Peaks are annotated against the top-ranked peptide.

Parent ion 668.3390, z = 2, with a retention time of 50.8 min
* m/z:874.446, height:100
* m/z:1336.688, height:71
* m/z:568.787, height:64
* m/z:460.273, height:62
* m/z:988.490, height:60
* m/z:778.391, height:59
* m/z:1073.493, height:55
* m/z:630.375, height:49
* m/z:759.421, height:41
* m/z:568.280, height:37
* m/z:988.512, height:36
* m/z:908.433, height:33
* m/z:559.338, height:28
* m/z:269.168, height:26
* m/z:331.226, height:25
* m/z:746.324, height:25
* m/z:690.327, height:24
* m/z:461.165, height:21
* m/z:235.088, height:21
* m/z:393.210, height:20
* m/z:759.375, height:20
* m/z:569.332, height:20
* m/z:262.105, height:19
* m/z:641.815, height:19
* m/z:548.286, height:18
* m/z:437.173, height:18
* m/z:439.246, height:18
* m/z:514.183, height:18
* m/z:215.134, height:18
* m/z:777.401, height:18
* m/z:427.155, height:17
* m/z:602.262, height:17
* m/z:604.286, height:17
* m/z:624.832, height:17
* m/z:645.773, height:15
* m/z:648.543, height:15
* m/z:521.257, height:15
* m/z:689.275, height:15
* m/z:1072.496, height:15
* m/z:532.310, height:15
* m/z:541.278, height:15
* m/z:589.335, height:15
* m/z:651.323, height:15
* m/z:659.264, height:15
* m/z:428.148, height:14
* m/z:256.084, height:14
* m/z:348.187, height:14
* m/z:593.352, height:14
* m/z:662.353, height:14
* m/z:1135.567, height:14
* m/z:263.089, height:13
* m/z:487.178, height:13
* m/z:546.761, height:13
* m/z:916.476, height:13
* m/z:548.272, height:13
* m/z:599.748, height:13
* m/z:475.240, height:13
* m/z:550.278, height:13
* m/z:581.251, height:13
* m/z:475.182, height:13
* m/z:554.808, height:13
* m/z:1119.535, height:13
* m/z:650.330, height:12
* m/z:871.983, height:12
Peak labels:
331.23 → y3
460.27 → y4
559.34 → y5
630.38 → y6
759.42 → y7
874.45 → y8
988.49 → y9
1135.57 → y10
568.28 → y10²⁺
624.83 → y11²⁺
348.19 → b3
689.28 → b6-NH3
Match: SLFNDEAVELAK
Estimated probability: 99%
Modifications: none | Calculated mass: 1334.6718 Da | Precursor mass error: -6.2 ppm | Matched intensity: 30% | Measured neutral mass: 1334.663 Da

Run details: The enzyme used for digestion was trypsin.